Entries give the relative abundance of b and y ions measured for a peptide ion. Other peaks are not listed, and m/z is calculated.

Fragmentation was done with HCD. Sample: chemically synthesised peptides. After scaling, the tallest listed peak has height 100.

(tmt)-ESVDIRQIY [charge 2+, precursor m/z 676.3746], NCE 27
182.081 | 2 <y1> / 295.165 | 1 <y2> / 359.213 | 5 <b1> / 446.245 | 3 <b2> / 465.266 | 8 <b6^2+> / 529.296 | 7 <b7^2+> /
545.313 | 3 <b3> / 579.325 | 1 <y4> / 585.838 | 10 <b8^2+> / 660.340 | 100 <b4> / 692.409 | 89 <y5> / 773.424 | 5 <b5> /
807.436 | 1 <y6> / 906.504 | 1 <y7> / 993.536 | 5 <y8> / 1057.584 | 1 <b7>

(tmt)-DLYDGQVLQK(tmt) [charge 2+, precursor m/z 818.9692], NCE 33
345.197 | 59 <b1> / 376.276 | 51 <y1> / 458.281 | 41 <b2> / 504.334 | 44 <y2> / 617.418 | 45 <y3> / 621.345 | 25 <b3> /
716.487 | 21 <y4> / 736.371 | 100 <b4> / 793.393 | 9 <b5> / 844.545 | 6 <y5> / 901.567 | 69 <y6> / 921.452 | 34 <b6> /
1016.594 | 17 <y7> / 1020.520 | 27 <b7> / 1133.604 | 17 <b8> / 1179.657 | 15 <y8> / 1261.663 | 11 <b9> / 1292.741 | 11 <y9>

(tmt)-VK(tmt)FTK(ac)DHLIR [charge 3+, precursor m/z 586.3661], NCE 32
175.119 | 29 <y1> / 288.203 | 3 <y2> / 329.239 | 5 <b1> / 343.752 | 4 <b2^2+> / 401.287 | 3 <y3> / 417.286 | 3 <b3^2+> /
467.810 | 4 <b4^2+> / 538.346 | 58 <y4> / 552.863 | 5 <b5^2+> / 610.376 | 100 <b6^2+> / 653.373 | 3 <y5> / 678.906 | 23 <b7^2+> /
714.930 | 10 <y9^2+> / 735.448 | 11 <b8^2+> / 791.990 | 9 <b9^2+> / 823.478 | 3 <y6> / 924.526 | 2 <y7> / 1071.595 | 4 <y8>

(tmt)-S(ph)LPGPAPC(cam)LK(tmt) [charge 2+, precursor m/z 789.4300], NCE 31
376.276 | 46 <y1> / 397.169 | 43 <b1> / 457.770 | 4 <y6^2+> / 489.360 | 17 <y2> / 510.253 | 3 <b2> / 534.807 | 17 <y8^2+> /
591.349 | 6 <y9^2+> / 649.390 | 7 <y3> / 664.327 | 3 <b4> / 746.443 | 100 <y4> / 817.480 | 7 <y5> / 832.417 | 3 <b6> /
914.533 | 21 <y6> / 971.555 | 15 <y7> / 1068.607 | 60 <y8> / 1181.691 | 5 <y9>

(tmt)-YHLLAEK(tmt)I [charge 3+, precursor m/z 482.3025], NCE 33
132.102 | 3 <y1> / 265.650 | 26 <b2^2+> / 322.192 | 35 <b3^2+> / 378.734 | 15 <b4^2+> / 393.234 | 11 <b1> / 414.252 | 7 <b5^2+> /
478.774 | 4 <b6^2+> / 489.360 | 24 <y2> / 530.292 | 100 <b2> / 618.402 | 27 <y3> / 643.377 | 27 <b3> / 657.403 | 2 <b7^2+> /
689.440 | 60 <y4> / 756.461 | 3 <b4> / 802.524 | 17 <y5> / 915.608 | 1 <y6>